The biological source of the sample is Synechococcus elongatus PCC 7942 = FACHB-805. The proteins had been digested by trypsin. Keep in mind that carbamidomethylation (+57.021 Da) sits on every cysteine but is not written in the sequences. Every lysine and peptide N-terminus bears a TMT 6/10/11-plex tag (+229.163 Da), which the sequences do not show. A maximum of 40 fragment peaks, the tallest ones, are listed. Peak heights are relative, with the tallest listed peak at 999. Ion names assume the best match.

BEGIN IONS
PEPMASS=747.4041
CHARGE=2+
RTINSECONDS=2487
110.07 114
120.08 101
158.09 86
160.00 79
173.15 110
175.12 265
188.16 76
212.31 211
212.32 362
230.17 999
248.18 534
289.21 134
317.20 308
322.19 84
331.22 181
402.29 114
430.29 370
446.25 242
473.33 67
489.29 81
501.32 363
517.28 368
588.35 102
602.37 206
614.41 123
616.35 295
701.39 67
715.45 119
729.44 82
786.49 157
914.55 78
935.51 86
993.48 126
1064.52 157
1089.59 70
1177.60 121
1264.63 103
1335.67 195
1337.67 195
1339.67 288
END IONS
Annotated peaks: 175.12 y1 | 993.48 y9 | 1064.52 y10 | 1177.60 y11 | 317.20 b1 | 430.29 b2 | 501.32 b3 | 602.37 b4 | 715.45 b5 | 786.49 b6 | 914.55 b7 | 158.09 y1-NH3 | 289.21 a1 | 402.29 a2 | 473.33 a3 | 230.17 tag ion
Proposed sequence: SLATLAQTCGSR (0.99)
Modified residues: only the fixed ones
Calculated mass: 1492.7871 Da
Error: +4.4 ppm
Bond coverage: 8 of 11
Protein: Uncharacterized AAA domain-containing protein ycf46 (Synpcc7942_0417, Q31R70)
Position in protein: 29-40
Species: Synechococcus elongatus
Measured neutral mass: 1492.794 Da